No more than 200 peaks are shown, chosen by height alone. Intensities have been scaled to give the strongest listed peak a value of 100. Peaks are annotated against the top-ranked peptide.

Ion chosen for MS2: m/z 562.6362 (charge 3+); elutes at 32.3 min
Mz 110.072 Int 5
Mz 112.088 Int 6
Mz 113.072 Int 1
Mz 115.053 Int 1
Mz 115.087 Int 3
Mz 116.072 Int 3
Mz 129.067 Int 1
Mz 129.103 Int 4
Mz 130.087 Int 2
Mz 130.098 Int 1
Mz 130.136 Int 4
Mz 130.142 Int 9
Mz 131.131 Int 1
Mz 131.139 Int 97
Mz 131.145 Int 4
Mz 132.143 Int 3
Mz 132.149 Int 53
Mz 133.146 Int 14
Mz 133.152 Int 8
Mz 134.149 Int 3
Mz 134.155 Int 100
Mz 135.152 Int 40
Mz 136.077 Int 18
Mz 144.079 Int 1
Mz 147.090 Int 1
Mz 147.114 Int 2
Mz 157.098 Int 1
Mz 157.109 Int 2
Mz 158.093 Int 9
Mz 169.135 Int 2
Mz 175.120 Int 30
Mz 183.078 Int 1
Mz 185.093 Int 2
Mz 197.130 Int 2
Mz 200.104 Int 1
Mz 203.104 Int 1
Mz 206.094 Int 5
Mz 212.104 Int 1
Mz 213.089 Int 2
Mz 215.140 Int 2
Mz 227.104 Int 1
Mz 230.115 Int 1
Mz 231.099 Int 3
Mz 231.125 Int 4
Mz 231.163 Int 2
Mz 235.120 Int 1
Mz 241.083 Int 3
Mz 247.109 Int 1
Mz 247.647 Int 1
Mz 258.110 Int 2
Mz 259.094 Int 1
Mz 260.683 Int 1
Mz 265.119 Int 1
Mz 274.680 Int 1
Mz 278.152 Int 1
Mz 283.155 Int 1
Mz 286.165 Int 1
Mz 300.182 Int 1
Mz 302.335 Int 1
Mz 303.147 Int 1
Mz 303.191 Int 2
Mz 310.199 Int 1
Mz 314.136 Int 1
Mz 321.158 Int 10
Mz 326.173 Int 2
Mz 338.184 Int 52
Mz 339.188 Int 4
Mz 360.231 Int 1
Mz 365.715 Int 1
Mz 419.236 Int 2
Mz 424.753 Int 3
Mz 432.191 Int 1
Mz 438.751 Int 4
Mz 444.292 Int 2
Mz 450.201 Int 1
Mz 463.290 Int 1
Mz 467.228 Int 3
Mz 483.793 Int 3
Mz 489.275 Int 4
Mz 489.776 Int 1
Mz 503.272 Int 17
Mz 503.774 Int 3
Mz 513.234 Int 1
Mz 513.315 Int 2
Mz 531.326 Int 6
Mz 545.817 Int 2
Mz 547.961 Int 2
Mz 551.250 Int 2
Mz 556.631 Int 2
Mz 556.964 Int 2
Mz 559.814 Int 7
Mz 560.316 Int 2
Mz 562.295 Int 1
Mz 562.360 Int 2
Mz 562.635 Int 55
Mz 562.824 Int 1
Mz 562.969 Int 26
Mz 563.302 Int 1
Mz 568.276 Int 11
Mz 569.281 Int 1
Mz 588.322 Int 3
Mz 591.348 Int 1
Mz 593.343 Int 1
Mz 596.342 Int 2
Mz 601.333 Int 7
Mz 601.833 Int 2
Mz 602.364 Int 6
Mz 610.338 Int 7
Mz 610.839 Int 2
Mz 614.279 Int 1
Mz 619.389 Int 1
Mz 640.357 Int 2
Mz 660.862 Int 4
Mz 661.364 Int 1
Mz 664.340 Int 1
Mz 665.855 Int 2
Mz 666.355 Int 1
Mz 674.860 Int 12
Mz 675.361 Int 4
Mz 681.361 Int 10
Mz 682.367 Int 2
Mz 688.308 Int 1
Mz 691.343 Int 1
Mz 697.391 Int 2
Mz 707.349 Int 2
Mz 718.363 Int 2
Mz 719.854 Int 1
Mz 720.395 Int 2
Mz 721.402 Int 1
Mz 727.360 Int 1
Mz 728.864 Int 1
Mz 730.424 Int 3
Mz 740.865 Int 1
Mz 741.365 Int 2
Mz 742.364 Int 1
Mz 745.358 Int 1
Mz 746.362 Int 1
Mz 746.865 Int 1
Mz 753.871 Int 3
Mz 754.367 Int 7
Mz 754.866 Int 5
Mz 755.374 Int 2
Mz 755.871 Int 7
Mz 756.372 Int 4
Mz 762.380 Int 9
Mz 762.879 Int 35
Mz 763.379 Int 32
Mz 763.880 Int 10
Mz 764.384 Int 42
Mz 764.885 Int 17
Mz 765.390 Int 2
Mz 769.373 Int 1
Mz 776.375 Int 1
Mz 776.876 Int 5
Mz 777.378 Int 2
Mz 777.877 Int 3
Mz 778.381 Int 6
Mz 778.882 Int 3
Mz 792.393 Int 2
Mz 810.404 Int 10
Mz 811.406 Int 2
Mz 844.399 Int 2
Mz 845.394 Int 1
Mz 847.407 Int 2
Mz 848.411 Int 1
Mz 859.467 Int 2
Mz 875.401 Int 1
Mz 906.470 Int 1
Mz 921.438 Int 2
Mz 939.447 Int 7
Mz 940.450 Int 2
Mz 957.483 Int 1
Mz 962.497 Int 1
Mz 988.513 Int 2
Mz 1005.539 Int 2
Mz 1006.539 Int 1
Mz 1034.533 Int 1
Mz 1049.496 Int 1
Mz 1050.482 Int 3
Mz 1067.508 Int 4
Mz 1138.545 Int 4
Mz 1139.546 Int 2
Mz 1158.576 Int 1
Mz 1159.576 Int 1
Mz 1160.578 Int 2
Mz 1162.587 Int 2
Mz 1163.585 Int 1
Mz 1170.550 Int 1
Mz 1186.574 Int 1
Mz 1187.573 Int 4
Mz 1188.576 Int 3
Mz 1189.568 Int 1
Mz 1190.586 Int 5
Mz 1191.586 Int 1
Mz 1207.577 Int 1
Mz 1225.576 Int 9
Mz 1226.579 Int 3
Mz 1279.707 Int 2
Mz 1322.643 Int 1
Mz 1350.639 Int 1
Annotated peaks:
112.088,immonium R-NH3
130.136,reporter
130.142,reporter
131.131,reporter
131.139,reporter
131.145,reporter
132.143,reporter
132.149,reporter
133.146,reporter
133.152,reporter
134.149,reporter
134.155,reporter
135.152,reporter
136.077,immonium Y
157.109,y1-H2O+
158.093,y1-NH3+
175.120,y1+
197.130,internal IT-H2O
200.104,internal AQ
203.104,internal TE-CO
213.089,internal TE-H2O
215.140,internal IT
230.115,internal QE-CO
231.099,internal TE
231.163,b1++
241.083,internal EE-H2O
258.110,internal QE
259.094,internal EE
274.680,b2++
310.199,b3++
321.158,y2-NH3+
338.184,y2+
339.188,y2+ isotope
365.715,b4-NH3++
438.751,b5++
450.201,y3-NH3+
467.228,y3+
503.272,b6++
503.774,b6++ isotope
531.326,b2-NH3+
551.250,y4-NH3+
556.631,precursor-H2O+++
556.964,precursor-H2O+++ isotope
559.814,b7++
560.316,b7++ isotope
562.635,precursor+++
562.969,precursor+++ isotope
563.302,precursor+++ 2nd isotope
568.276,y4+
569.281,y4+ isotope
601.333,b8-H2O++
601.833,b8-H2O++ isotope
602.364,b3-NH3+
610.338,b8++
610.839,b8++ isotope
619.389,b3+
664.340,y5-NH3+
665.855,b9-H2O++
666.355,b9-H2O++ isotope
674.860,b9++
675.361,b9++ isotope
681.361,y5+
682.367,y5+ isotope
730.424,b4-NH3+
792.393,y6-H2O+
810.404,y6+
811.406,y6+ isotope
859.467,b5-NH3+
921.438,y7-H2O+
939.447,y7+
940.450,y7+ isotope
988.513,b6-NH3+
1005.539,b6+
1006.539,b6+ isotope
1049.496,y8-H2O+
1050.482,y8-NH3+
1067.508,y8+
1138.545,y9+
1139.546,y9+ isotope
1207.577,y10-H2O+
1225.576,y10+
1226.579,y10+ isotope
Suggested sequence: [TMTpro]-RSAQEEITEYR
Probability: 99%
Modifications: a TMTpro tag on the N-terminus | Elemental formula: C65[13C]7H117N19[15N]2O25 | Precursor error: +9.6 ppm | Backbone bonds with an ion: 10 of 10 | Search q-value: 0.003 | Protein: Neurofilament heavy polypeptide (Nefh, P19246) | Organism: Mus musculus | Cleavage: one end was not made by the enzyme | Order taken from the database: none

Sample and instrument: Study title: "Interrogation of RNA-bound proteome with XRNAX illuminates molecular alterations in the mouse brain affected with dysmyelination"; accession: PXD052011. Species of origin: Mus musculus. Conditions of this sample: material: whole brain. The proteins underwent trypsin digestion. Precursors were fragmented using HCD; instrument: Q Exactive HF-X.